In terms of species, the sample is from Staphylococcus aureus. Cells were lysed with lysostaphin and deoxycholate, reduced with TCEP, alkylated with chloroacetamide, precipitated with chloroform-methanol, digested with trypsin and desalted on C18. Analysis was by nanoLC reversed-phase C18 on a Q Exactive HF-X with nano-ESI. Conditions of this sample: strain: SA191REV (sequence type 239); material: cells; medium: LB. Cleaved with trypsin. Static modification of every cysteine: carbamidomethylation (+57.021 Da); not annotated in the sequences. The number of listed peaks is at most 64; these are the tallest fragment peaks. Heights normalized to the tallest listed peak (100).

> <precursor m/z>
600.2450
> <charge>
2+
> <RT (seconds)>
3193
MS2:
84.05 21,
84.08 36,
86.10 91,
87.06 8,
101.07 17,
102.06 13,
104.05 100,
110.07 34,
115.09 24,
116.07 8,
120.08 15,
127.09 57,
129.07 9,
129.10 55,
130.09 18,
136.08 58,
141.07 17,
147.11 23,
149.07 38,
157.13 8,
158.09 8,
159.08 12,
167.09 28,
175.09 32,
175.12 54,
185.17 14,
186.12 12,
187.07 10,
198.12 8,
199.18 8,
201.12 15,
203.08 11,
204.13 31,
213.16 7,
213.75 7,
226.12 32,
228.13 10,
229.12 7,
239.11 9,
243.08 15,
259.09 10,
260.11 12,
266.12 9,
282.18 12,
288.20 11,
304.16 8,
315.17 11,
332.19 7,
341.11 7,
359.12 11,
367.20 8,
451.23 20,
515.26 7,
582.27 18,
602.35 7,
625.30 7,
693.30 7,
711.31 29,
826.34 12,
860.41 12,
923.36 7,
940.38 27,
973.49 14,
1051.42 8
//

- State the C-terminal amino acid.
  R (arginine).

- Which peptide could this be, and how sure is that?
  MQNDEMFER
Confidence in the match: 0.99

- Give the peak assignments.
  [(104.05, "M immonium"), (175.12, "y(1)"), (711.31, "y(5)"), (940.38, "y(7)"), (84.05, "E-H2O immonium"), (451.23, "y(3)"), (582.27, "y(4)"), (101.07, "Q immonium"), (120.08, "F immonium"), (243.08, "b(2)-NH3"), (102.06, "E immonium"), (260.11, "b(2)"), (826.34, "y(6)"), (359.12, "int(NDE)"), (158.09, "y(1)-NH3"), (1051.42, "y(8)-NH3"), (304.16, "y(2)"), (87.06, "N immonium"), (341.11, "int(NDE-H2O)"), (923.36, "y(7)-NH3"), (693.30, "y(5)-H2O")]

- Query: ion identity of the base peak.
  What appears at m/z 104.05 is M immonium, namely the immonium ion of methionine.

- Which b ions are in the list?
  b2.

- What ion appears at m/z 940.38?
  m/z 940.38 is assigned as y(7), that is, the last 7 residues (NDEMFER), charge 1+.

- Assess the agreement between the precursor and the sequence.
  Calculation gives m/z 600.2446, hence an error of +0.6 ppm.